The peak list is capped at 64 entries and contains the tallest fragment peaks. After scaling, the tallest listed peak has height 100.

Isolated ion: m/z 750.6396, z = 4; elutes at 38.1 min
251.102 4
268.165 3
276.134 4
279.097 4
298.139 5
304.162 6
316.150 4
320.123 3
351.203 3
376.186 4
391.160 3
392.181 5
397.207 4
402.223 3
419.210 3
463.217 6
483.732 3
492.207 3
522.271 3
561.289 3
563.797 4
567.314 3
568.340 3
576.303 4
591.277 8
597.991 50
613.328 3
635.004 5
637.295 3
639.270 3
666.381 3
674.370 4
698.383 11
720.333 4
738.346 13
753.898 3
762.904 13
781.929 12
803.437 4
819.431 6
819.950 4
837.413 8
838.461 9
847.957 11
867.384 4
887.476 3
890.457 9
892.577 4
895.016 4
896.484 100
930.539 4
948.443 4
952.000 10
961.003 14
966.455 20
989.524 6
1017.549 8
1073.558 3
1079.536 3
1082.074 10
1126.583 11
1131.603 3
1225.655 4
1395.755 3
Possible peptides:
1. VTDFGAFVEIEPGIEGLVHVSELKEER [99%]
Mods: none | Calculated monoisotopic mass: 2998.5288 Da | Cleavages seen: 16 of 26 | From protein: Small ribosomal subunit protein bS1 (BHS09_18710, A0A4Y6CGN8) | Residues: 477-503 | Precursor neutral mass: 2998.529 Da | Residues the ladder does not order: V1-D3, G5-A6, G13-I14, G16-L17, S21-E25, E26-R27
Fragment annotation: 268.17: int PGI; 276.13: int FGA; 298.14: b3-H2O; 304.16: y2; 316.15: b3; 320.12: int DFG; 376.19: int FVE; 391.16: int DFGA; 397.21: int IEPG; 463.22: b4; 563.80: y9++; 567.31: int PGIEGL; 591.28: b6; 597.99: y16+++; 613.33: y10++; 698.38: y12++; 720.33: b7-H2O; 738.35: b7; 753.90: y13-H2O++; 762.90: y13++; 837.41: b8; 847.96: y15++; 887.48: y16-H2O++; 890.46: y7; 896.48: y16++; 948.44: b9-H2O; 952.00: y17-H2O++; 961.00: y17++; 966.46: b9; 989.52: y8; 1017.55: y18++; 1073.56: y19-NH3++; 1079.54: b10; 1082.07: y19++; 1126.58: y9; 1131.60: y20++; 1225.66: y10; 1395.76: y12

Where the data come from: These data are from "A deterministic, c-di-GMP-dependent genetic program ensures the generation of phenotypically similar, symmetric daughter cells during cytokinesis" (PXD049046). Organism of origin: Myxococcus xanthus. Digestion protease: trypsin. Recorded with HCD fragmentation (instrument: Orbitrap Exploris 480).